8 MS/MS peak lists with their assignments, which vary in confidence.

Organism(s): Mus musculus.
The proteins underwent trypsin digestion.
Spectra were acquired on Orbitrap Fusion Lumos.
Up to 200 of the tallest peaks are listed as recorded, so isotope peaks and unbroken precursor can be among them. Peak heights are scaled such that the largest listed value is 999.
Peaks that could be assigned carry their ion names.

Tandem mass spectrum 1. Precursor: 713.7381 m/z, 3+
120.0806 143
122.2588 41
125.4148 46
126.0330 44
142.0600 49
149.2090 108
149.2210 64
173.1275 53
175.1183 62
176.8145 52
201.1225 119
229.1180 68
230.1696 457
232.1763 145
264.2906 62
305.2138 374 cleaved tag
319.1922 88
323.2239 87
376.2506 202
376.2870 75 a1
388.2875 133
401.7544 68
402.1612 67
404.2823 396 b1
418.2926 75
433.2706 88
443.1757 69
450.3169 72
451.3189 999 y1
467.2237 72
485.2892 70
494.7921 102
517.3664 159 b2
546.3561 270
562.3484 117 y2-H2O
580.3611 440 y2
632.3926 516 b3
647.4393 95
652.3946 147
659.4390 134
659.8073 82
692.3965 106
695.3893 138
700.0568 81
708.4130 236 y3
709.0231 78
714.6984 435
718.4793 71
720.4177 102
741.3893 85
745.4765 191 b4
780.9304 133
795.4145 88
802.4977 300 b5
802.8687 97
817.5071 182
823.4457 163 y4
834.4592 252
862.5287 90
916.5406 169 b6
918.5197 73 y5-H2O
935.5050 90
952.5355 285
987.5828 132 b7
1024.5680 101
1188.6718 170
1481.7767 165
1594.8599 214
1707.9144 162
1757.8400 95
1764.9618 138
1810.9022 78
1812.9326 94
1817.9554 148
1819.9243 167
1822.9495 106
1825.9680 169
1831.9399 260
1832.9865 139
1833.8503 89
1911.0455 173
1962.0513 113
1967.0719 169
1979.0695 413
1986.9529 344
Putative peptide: [TMTpro]-VIDLGNAQSLDQEK[TMTpro] as its M+1 isotope
Estimated confidence: confident, 99%
Share of listed intensity explained: 32%
Cleavages seen: 11 of 13
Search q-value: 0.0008
Measured neutral mass: 2138.192 Da (M+1 peak)

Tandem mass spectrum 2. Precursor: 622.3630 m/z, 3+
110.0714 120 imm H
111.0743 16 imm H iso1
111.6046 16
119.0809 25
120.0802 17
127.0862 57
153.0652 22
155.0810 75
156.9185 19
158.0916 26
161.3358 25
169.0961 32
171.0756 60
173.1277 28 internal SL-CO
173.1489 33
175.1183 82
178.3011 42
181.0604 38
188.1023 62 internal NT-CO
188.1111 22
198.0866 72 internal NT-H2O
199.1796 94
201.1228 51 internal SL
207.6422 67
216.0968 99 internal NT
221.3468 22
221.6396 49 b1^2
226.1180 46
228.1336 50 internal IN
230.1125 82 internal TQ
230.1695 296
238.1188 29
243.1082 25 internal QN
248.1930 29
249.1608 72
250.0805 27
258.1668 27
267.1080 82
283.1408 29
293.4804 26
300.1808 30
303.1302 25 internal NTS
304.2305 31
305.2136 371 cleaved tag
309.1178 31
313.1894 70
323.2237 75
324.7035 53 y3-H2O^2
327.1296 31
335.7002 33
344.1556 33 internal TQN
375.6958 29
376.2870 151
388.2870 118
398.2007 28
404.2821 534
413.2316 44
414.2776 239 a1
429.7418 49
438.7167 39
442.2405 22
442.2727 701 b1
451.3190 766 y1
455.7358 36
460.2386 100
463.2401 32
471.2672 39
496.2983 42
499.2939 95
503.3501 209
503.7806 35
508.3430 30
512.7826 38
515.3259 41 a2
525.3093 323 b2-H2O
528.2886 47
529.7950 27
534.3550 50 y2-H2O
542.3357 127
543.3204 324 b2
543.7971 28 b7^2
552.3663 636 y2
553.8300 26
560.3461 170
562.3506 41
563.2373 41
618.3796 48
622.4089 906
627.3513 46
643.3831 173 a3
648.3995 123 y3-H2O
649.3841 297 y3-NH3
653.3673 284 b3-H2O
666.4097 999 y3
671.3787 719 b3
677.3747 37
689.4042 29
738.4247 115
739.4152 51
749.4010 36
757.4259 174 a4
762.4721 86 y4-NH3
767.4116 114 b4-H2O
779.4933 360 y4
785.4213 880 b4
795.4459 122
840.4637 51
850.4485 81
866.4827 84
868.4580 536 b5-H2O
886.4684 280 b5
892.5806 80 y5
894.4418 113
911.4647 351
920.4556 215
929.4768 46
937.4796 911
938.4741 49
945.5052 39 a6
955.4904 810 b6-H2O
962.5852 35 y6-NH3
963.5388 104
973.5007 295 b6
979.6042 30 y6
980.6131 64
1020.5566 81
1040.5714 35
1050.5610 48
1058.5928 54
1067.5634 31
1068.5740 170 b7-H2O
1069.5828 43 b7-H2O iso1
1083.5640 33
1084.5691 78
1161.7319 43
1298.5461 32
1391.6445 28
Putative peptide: [TMTpro]-HTQNTSLINTK[TMTpro]
Estimated confidence: confident, 99%
Share of listed intensity explained: 58%
Cleavages seen: 10 of 10
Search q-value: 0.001
Measured neutral mass: 1864.067 Da

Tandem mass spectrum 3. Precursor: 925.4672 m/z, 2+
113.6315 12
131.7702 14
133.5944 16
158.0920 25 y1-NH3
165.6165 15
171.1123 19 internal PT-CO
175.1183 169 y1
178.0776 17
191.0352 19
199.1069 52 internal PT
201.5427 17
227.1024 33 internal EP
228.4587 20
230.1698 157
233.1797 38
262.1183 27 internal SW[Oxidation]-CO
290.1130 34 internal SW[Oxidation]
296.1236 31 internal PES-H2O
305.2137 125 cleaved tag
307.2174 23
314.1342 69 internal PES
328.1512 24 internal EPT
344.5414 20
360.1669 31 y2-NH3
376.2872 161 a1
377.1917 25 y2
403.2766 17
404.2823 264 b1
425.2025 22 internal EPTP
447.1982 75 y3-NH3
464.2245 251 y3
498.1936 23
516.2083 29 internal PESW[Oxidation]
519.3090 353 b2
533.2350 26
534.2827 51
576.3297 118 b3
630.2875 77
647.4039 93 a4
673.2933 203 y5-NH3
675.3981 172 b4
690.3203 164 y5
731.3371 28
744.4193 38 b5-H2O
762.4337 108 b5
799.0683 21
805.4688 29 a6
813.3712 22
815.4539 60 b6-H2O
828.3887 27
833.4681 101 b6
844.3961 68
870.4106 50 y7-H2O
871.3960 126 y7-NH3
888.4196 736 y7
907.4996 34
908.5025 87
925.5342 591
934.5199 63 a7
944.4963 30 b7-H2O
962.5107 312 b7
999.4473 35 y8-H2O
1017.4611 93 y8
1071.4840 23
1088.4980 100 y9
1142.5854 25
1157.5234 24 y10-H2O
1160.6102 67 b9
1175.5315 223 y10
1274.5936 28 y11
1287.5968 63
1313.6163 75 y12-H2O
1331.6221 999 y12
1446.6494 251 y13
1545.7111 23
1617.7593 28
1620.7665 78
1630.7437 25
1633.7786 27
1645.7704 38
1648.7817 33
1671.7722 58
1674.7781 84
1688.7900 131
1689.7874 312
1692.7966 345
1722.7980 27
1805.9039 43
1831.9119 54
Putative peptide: [TMTpro]-VDGVSAEPTPESW[Oxidation]R
Estimated confidence: fairly confident, 90%
Share of listed intensity explained: 68%
Cleavages seen: 11 of 13
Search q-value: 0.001
Measured neutral mass: 1848.920 Da

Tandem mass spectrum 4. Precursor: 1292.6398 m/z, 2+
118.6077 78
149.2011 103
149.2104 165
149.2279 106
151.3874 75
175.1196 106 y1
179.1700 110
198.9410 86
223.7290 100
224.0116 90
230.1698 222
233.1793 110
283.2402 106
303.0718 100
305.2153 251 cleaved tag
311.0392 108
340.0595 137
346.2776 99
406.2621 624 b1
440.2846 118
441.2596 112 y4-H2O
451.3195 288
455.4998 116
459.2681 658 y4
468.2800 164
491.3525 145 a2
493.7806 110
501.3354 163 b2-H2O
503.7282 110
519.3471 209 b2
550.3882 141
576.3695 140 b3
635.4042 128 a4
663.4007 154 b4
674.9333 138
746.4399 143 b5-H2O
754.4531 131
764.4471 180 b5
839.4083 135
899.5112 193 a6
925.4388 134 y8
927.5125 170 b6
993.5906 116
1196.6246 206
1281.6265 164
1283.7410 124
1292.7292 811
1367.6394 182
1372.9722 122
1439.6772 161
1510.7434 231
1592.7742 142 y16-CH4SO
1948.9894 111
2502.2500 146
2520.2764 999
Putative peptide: [TMTpro]-TIGSTYM[Oxidation]AASGLNASTYDQVGR as its M+1 isotope
Estimated confidence: fairly confident, 90%
Share of listed intensity explained: 36%
Cleavages seen: 9 of 21
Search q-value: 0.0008
Measured neutral mass: 2583.265 Da (M+1 peak)

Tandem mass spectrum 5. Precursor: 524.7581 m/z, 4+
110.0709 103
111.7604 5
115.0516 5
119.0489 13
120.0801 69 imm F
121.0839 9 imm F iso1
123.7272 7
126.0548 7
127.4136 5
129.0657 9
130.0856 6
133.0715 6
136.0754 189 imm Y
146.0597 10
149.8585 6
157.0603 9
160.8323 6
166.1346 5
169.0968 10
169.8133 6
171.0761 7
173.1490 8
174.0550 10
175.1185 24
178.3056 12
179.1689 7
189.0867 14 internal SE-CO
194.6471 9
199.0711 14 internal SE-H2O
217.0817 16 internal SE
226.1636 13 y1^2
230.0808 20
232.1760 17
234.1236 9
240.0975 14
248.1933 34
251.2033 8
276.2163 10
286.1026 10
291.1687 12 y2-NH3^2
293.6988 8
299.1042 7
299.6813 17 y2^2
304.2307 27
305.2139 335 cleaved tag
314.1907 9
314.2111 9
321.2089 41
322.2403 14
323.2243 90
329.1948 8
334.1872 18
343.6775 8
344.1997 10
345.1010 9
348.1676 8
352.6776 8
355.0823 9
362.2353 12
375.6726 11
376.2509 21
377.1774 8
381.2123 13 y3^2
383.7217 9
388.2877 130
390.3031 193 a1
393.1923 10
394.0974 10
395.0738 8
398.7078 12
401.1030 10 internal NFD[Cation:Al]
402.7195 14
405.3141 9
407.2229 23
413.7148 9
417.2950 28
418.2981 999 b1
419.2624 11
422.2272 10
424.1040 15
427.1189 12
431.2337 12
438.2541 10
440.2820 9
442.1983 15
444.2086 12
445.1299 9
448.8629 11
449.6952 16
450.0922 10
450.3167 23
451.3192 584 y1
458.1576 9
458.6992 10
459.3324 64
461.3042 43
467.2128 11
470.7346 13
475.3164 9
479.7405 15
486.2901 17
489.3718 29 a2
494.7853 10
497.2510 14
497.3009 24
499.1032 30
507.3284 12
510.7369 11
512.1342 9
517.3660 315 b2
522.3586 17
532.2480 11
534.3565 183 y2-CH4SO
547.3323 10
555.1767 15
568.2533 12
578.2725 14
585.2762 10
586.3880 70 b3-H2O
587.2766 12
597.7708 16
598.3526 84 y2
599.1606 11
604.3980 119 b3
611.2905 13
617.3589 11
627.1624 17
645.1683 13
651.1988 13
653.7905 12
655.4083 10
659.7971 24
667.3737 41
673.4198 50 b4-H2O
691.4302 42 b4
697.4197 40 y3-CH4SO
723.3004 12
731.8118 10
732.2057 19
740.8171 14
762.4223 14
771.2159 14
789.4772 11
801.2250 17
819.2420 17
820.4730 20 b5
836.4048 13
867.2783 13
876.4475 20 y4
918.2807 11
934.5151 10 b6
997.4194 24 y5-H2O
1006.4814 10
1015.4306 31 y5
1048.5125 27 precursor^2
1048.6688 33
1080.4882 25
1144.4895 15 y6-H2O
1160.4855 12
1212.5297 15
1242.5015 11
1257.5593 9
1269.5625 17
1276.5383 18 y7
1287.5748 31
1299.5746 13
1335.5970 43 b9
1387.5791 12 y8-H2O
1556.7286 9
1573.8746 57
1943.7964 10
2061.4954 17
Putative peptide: [TMTpro]-LVSSENFDDYM[Oxidation]K[TMTpro] + an aluminium ion in place of three protons (+23.958 Da) (site open)
Estimated confidence: fairly confident, 90%
Measured neutral mass: 2095.003 Da

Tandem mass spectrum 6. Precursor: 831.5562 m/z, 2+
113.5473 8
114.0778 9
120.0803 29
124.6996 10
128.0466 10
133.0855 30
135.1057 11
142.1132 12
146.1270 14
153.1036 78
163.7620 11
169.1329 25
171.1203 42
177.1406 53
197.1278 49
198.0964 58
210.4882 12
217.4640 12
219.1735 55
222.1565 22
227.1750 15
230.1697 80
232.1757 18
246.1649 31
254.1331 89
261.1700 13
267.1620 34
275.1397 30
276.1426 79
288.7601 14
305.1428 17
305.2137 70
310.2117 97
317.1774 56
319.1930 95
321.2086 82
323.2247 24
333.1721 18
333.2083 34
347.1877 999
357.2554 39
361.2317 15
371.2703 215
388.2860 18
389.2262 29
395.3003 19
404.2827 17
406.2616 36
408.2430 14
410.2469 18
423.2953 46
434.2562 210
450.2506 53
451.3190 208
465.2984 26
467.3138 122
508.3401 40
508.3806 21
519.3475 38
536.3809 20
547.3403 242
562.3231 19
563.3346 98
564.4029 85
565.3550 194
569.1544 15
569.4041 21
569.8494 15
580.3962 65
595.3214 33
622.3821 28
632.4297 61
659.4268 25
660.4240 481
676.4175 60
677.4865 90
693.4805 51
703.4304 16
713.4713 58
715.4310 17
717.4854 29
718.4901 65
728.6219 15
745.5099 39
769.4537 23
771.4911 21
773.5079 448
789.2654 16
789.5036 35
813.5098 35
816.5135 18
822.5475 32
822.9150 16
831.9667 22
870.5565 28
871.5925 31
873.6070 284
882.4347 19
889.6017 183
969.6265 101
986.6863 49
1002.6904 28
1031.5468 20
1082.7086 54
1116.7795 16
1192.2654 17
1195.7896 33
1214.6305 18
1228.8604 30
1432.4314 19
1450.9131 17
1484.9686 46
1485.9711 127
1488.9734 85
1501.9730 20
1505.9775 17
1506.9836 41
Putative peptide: unassigned
Measured neutral mass: 1661.098 Da

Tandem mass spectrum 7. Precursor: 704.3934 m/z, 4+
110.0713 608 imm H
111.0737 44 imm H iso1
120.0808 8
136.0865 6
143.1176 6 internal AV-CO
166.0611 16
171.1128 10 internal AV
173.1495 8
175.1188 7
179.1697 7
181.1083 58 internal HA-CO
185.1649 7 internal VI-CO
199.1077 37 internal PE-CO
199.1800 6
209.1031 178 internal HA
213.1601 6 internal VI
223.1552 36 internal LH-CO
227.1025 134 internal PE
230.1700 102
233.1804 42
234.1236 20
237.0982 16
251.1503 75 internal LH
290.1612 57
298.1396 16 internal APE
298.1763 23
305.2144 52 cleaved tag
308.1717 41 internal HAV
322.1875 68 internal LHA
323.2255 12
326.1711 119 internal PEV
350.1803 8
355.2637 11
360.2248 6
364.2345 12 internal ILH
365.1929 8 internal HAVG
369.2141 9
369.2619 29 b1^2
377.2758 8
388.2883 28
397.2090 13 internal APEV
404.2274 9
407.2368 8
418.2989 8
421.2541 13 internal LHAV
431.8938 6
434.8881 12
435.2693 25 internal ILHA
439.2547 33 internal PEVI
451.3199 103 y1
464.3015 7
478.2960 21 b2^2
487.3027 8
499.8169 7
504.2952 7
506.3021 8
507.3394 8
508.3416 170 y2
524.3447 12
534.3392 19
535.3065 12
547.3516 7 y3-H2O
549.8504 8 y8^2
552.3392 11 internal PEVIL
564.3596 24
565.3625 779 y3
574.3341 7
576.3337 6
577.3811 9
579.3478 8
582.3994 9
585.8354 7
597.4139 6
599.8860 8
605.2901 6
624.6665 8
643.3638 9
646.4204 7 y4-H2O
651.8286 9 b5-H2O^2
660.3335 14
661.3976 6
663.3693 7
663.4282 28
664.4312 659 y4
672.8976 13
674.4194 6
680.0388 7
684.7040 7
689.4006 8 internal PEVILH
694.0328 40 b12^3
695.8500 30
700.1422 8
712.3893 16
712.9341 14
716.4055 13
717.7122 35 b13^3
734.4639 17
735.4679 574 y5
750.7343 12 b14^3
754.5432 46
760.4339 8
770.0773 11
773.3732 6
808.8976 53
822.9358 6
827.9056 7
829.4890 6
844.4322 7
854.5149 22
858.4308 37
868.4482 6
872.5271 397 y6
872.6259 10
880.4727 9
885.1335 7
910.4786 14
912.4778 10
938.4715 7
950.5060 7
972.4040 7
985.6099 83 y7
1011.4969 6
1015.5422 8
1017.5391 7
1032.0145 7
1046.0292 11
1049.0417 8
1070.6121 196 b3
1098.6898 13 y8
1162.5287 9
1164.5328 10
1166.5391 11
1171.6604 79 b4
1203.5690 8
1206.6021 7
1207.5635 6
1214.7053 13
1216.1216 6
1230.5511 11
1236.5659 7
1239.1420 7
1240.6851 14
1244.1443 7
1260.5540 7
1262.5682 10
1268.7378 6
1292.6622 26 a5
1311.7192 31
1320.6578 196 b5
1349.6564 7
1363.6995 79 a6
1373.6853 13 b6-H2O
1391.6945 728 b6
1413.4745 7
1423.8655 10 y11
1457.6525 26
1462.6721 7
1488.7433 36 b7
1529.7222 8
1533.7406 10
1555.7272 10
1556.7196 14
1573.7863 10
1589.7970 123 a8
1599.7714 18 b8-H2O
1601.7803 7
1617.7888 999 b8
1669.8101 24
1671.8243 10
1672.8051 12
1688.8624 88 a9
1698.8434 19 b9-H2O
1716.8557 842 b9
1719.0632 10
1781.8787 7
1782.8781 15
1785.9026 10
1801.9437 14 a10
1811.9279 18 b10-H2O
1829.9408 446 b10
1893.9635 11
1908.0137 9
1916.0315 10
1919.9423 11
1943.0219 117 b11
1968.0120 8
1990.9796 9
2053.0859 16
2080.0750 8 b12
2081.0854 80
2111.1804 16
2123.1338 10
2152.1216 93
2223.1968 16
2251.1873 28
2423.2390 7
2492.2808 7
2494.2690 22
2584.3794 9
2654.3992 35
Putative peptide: [+304.2071]-K[+304.2071]W[+31.9898]DTC[+45.9877]APEVILHAVGGK[+304.2071]
Estimated confidence: tentative, 40%
Measured neutral mass: 2813.544 Da

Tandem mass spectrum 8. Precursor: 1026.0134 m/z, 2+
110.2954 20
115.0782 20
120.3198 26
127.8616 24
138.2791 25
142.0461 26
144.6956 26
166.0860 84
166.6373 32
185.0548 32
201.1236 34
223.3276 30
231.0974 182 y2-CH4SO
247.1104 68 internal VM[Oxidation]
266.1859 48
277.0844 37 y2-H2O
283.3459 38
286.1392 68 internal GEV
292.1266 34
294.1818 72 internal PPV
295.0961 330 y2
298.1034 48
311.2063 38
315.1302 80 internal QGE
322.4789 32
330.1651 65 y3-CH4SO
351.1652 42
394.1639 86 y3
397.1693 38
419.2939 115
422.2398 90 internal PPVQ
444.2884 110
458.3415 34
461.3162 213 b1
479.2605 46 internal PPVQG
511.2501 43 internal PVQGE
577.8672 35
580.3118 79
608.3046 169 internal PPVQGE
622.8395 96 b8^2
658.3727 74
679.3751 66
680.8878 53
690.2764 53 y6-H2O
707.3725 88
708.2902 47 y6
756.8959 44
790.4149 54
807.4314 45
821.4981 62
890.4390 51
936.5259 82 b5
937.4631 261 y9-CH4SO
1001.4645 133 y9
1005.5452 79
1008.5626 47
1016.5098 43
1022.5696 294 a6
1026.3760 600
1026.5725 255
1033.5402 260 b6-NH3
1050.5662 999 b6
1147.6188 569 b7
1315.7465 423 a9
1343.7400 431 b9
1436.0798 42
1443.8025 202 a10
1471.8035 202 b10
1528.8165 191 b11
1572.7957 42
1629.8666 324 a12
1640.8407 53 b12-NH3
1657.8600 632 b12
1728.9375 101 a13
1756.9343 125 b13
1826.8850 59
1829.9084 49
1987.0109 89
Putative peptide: [TMTpro]-RPQYSNPPVQGEVM[Oxidation]E
Estimated confidence: confident, 99%
Share of listed intensity explained: 71%
Cleavages seen: 10 of 14
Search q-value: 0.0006
Measured neutral mass: 2050.012 Da